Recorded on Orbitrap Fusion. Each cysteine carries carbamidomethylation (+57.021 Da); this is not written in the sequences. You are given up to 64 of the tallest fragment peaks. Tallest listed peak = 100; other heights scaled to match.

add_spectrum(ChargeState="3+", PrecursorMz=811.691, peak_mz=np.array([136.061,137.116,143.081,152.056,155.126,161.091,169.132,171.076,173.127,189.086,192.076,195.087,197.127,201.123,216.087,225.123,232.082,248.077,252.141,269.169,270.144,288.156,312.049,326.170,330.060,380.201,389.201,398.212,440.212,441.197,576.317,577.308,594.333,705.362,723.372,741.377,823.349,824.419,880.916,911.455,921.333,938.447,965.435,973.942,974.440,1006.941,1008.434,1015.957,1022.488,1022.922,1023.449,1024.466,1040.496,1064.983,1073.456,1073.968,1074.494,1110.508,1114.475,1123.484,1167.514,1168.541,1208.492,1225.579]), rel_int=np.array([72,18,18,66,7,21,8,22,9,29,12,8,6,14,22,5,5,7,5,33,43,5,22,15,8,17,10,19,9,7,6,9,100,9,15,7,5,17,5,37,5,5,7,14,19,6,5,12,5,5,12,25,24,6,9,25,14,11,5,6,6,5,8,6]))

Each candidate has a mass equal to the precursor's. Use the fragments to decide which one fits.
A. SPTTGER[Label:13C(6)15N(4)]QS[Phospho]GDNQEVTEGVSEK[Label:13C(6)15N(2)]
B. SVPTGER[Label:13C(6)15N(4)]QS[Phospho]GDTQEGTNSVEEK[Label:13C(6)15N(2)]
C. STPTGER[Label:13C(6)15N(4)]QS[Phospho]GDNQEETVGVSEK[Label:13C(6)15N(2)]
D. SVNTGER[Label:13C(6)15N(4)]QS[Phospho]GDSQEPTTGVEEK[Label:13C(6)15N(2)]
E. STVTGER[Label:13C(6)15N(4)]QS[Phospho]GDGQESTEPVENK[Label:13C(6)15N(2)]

Best fit: E

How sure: 99%
Peaks accounted for: 137.116 y1-H2O; 155.126 y1; 161.091 a2; 169.132 int. PV-CO; 171.076 b2-H2O; 173.127 int. TV-CO; 189.086 b2; 197.127 int. PV; 201.123 int. TV; 252.141 y2-NH3; 269.169 y2; 270.144 b3-H2O; 288.156 b3; 326.170 int. EPV; 380.201 y3-H2O; 389.201 b4; 398.212 y3; 440.212 int. PVEN; 576.317 y5-H2O; 577.308 y5-NH3; 594.333 y5; 705.362 y6-H2O; 723.372 y6; 741.377 b7; 824.419 y7; 880.916 y16-H3PO4++; 911.455 y8; 938.447 b9-H3PO4; 973.942 y18-H3PO4++; 974.440 y18-H3PO4++ isotope; 1022.488 y9-H2O; 1022.922 y18++; 1024.466 y19-H3PO4++; 1040.496 y9; 1073.456 y19++; 1110.508 b11-H3PO4; 1114.475 y20-NH3++; 1167.514 b12-H3PO4; 1168.541 y10; 1208.492 b11; 1225.579 y11